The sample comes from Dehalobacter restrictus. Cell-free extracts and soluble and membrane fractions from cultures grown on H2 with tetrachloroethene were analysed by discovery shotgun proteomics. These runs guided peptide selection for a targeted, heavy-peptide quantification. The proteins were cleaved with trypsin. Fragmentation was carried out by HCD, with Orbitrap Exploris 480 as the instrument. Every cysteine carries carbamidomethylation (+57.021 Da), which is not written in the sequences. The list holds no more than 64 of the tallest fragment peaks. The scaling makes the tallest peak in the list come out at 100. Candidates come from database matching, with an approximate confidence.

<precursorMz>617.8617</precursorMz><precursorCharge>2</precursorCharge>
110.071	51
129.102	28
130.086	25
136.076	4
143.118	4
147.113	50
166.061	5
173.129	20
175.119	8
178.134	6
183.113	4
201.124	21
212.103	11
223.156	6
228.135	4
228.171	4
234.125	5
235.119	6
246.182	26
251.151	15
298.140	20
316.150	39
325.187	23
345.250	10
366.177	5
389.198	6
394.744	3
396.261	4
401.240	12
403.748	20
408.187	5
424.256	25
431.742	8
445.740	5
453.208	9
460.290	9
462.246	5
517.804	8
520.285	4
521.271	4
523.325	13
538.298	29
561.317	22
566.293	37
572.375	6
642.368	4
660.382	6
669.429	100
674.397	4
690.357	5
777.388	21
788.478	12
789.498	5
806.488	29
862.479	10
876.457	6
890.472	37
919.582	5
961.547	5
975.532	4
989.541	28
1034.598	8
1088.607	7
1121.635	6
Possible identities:
  LSDIHPNIVVK (firm)
Modifications: none | Calculated monoisotopic mass: 1233.7081 Da | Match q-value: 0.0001 | Source protein: Probable transaldolase (fsa, A0A857DM02) | Residues: 73-83 | Species: Dehalobacter restrictus
Assignments:
110.071	51 imm H
129.102	28 y1-H2O+
130.086	25 y1-NH3+
136.076	4 n/a
143.118	4 n/a
147.113	50 y1+
166.061	5 n/a
173.129	20 a2+
175.119	8 n/a
178.134	6 n/a
183.113	4 b2-H2O+
201.124	21 b2+
212.103	11 int(PN)
223.156	6 int(IH-CO)
228.135	4 int(NI)
228.171	4 y2-H2O+
234.125	5 n/a
235.119	6 int(HP)
246.182	26 y2+
251.151	15 int(IH)
298.140	20 b3-H2O+
316.150	39 b3+
325.187	23 int(PNI)
345.250	10 y3+
366.177	5 int(DIH)
389.198	6 b7++
394.744	3 n/a
396.261	4 n/a
401.240	12 n/a
403.748	20 y7++
408.187	5 n/a
424.256	25 int(PNIV)
431.742	8 n/a
445.740	5 b8++
453.208	9 int(SDIH)
460.290	9 y8++
462.246	5 int(IHPN)
517.804	8 y9++
520.285	4 n/a
521.271	4 n/a
523.325	13 int(PNIVV)
538.298	29 a5+
561.317	22 y10++
566.293	37 b5+
572.375	6 y5+
642.368	4 n/a
660.382	6 n/a
669.429	100 y6+
674.397	4 n/a
690.357	5 n/a
777.388	21 b7+
788.478	12 n/a
789.498	5 n/a
806.488	29 y7+
862.479	10 a8+
876.457	6 n/a
890.472	37 b8+
919.582	5 n/a
961.547	5 a9+
975.532	4 n/a
989.541	28 b9+
1034.598	8 y9+
1088.607	7 b10+
1121.635	6 y10+